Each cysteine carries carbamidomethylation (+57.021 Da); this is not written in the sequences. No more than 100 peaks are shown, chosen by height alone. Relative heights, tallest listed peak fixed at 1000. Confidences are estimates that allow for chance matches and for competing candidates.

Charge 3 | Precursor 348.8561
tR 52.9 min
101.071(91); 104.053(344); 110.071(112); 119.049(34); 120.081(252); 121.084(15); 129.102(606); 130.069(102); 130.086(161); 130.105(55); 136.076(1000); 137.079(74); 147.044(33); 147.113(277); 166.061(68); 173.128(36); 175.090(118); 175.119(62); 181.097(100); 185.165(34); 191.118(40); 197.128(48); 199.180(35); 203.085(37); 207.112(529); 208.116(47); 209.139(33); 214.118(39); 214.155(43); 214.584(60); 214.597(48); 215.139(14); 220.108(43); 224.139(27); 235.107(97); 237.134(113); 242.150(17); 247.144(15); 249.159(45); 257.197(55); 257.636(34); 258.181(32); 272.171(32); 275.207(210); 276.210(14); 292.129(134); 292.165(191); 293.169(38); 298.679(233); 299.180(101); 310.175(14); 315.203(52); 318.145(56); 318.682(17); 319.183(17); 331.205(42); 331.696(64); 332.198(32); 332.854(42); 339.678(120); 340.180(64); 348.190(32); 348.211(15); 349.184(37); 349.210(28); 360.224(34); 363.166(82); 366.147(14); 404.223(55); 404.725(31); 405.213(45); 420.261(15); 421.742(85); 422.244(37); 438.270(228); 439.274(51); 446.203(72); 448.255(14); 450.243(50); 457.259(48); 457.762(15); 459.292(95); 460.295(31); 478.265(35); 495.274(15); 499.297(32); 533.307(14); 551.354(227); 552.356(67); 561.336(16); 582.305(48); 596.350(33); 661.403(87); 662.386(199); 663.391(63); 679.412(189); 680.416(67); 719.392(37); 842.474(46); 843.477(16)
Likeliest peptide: MAYQIYKK (confidence 0.99)
Precursor error: -0.9 ppm | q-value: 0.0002 | Observed mass: 1043.546 Da | Residues the ladder does not order: none
Explained peaks:
Imm-Q	101.071
Imm-M	104.053
y1-H2O	129.102
y1-NH3	130.086
y1-H2O iso1	130.105
Imm-Y	136.076
Imm-Y iso1	137.079
y1	147.113
a2	175.090
b2	203.085
AY-CO internal	207.112
AY-CO internal iso1	208.116
QI-CO internal	214.155
AY internal	235.107
QI internal	242.150
y2-H2O	257.197
y2-NH3	258.181
y2	275.207
y2 iso1	276.210
YQ internal	292.129
YK internal	292.165
YK internal iso1	293.169
y5-NH3++	331.696
y5-NH3++ iso1	332.198
AYQ internal	363.166
b3	366.147
YQI internal	405.213
y3-H2O	420.261
y6++	421.742
y6++ iso1	422.244
y3	438.270
y3 iso1	439.274
y7++	457.259
y7++ iso1	457.762
QIYK internal	533.307
y4	551.354
y4 iso1	552.356
y5-NH3	662.386
y5-NH3 iso1	663.391
y5	679.412
y5 iso1	680.416
y6	842.474
y6 iso1	843.477

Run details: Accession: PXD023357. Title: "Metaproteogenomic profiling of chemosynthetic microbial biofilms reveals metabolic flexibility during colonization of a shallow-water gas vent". Sample details: organism: microbial mat metagenome (Epsilon- and Gammaproteobacteria); material: filamentous microbial biofilm; setting: shallow-water marine gas vent, about 3 m depth; extract: total protein, Laemmli buffer and urea, in-gel trypsin digest; method: label-free nanoLC-MS/MS, C18, Q Exactive HF, data-dependent acquisition. Proteolysis: trypsin.